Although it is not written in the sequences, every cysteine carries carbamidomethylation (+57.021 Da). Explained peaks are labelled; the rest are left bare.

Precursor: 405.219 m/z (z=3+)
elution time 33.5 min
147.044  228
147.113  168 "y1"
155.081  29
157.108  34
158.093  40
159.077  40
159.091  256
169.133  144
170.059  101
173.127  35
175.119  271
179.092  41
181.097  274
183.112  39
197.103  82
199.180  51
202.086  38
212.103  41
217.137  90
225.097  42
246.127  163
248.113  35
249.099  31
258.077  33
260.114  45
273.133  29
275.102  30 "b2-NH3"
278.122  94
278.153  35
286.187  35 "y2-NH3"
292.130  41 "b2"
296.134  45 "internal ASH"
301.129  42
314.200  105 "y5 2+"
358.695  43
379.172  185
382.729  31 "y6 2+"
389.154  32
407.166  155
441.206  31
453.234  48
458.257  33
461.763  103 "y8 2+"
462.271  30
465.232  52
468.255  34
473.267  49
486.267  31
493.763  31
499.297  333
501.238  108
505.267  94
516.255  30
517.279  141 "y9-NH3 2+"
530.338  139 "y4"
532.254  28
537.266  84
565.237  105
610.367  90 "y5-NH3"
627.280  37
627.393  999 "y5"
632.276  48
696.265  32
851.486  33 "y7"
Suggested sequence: YQASHPNLRK
Probability: 0.99
Alternative assignments: none in contention
PTMs: none
Chemical formula: C53H84N18O15
Matched intensity: 33%
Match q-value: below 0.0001
Taxon: Homo sapiens
Stretches of unproven order: Y1-Q2, N7-R9

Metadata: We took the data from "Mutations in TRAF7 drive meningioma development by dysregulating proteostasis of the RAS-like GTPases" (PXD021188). Sampled organism(s): Homo sapiens. Recorded for this sample: material: primary meningeal cells; extract: tryptic digest, total proteome. Proteins were cut into peptides with trypsin. Spectra from Q Exactive HF.